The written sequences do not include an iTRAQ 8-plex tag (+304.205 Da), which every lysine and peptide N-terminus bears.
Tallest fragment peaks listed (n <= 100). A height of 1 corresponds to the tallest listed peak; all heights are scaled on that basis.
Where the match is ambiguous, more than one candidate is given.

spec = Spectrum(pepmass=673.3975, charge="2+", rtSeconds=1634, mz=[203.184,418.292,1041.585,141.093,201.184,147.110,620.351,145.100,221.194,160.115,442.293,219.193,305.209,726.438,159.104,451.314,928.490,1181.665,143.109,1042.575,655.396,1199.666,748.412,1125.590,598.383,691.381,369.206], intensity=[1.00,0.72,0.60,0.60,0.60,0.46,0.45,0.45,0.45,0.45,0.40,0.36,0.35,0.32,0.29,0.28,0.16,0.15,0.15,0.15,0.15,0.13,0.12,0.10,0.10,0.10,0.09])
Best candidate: LSDAGFK
Match confidence: 0.99
Alternatives: none close
Mods: only the fixed ones
Formula: C47[13C]14H100N14[15N]2O17
Calculated mass: 1344.7863 Da
Error: -4.3 ppm
Matched intensity: 30%
Bond coverage: 5 of 6
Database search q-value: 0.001
Observed mass: 1344.780 Da
Residues the ladder does not order: S2-D3
Annotated peaks: tag ion 305.209, b1 418.292, y1 451.314, y2 598.383, b3 620.351, y3 655.396, b4 691.381, y4 726.438, b5 748.412, y6 928.490

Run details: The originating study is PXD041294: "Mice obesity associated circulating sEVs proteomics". The study asks how obesity changes the protein cargo of circulating small extracellular vesicles (sEVs) and how this affects breast cancer. Plasma sEVs from C57BL/6 mice fed a high fat diet or a matched control diet (4 female and 4 male each) were profiled by iTRAQ 8-plex quantitative proteomics, with all groups pooled into one labelled mixture. Plasma/serum diluted in PBS, differential centrifugation, ultracentrifugation at 160,000 x g with 0.22 µm filtration to isolate sEVs; trypsin digestion, iTRAQ 8-plex labelling, two-dimensional LC, Q Exactive Orbitrap DDA top 20. The proteins had been digested by trypsin. The instrument used was Q Exactive.